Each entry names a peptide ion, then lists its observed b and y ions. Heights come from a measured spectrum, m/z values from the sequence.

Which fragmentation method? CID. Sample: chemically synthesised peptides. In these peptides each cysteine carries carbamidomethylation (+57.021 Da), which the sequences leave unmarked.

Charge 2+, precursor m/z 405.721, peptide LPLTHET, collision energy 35
'211.144' '9' (b_2)
'249.108' '1' (y_2)
'300.653' '4' (y_5^2+)
'324.228' '2' (b_3)
'346.192' '15' (b_6^2+)
'349.179' '100' (y_6^2+)
'386.167' '3' (y_3)
'487.215' '6' (y_4)
'562.335' '4' (b_5)
'600.299' '25' (y_5)
'691.377' '3' (b_6)
'697.352' '20' (y_6)

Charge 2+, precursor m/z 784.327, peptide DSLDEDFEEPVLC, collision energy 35
'292.133' '29' (y_2)
'316.150' '2' (b_3)
'391.201' '3' (y_3)
'431.177' '6' (b_4)
'488.254' '92' (y_4)
'560.220' '18' (b_5)
'617.296' '60' (y_5)
'675.247' '24' (b_6)
'746.339' '42' (y_6)
'822.315' '24' (b_7)
'893.407' '30' (y_7)
'951.358' '73' (b_8)
'1008.434' '37' (y_8)
'1080.400' '100' (b_9)
'1137.477' '7' (y_9)
'1177.453' '2' (b_10)
'1252.504' '4' (y_10)
'1276.522' '36' (b_11)
'1389.606' '38' (b_12)

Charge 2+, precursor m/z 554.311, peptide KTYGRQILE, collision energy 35
'230.150' '4' (b_2)
'261.145' '10' (y_2)
'367.701' '1' (b_6^2+)
'393.213' '2' (b_3)
'424.243' '26' (b_7^2+)
'439.740' '1' (y_7^2+)
'480.785' '100' (b_8^2+)
'490.264' '7' (y_8^2+)
'502.287' '1' (y_4)
'606.336' '4' (b_5)
'658.388' '1' (y_5)
'715.410' '15' (y_6)
'734.394' '2' (b_6)
'847.478' '16' (b_7)
'878.473' '46' (y_7)
'960.562' '6' (b_8)
'979.521' '73' (y_8)